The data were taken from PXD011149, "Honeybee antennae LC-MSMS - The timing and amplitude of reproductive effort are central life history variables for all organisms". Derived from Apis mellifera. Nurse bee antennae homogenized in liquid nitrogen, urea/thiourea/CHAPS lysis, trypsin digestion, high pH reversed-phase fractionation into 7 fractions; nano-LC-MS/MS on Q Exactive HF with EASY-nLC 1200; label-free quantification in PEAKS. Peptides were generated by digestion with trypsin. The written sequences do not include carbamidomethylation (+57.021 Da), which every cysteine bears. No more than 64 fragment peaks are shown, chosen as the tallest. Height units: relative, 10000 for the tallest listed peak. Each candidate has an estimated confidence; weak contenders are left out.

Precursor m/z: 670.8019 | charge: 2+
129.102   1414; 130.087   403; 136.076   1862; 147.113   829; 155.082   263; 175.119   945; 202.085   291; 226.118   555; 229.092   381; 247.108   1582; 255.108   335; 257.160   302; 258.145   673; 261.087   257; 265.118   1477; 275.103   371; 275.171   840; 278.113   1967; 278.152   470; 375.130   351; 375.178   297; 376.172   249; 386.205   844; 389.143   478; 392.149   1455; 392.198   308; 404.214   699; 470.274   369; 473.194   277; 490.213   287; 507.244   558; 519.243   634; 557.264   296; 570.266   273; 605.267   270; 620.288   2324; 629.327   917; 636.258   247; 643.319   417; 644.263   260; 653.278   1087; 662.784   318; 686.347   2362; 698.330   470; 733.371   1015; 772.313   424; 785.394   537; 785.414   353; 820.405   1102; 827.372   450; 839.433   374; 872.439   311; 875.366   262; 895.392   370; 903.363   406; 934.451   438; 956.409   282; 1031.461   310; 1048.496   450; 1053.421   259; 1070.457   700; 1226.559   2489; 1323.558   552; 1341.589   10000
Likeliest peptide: EYNNSITDEQK
Chance of being right: 99%
Mods: none
Chemical formula: C55H85N15O24
Monoisotopic mass: 1339.5892 Da
Error: +0.0 ppm
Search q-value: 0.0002
Protein match: Transcription factor A, mitochondrial (LOC102654682, A0A7M7L1Z9)
Residues: 113-123
Protein's organism: Apis mellifera
Peaks accounted for:
147.113	y1 +K
275.171	y2 +Q
404.214	y3 +E
519.243	y4 +D
620.288	y5 +T
733.371	y6 +I
820.405	y7 +S
934.451	y8 +N
1048.496	y9 +N
129.102	y1-H2O
130.087	y1-NH3
257.160	y2-H2O
258.145	y2-NH3
386.205	y3-H2O
1031.461	y9-NH3
275.103	b2-H2O
389.143	b3-H2O
265.118	a2
136.076	Y immonium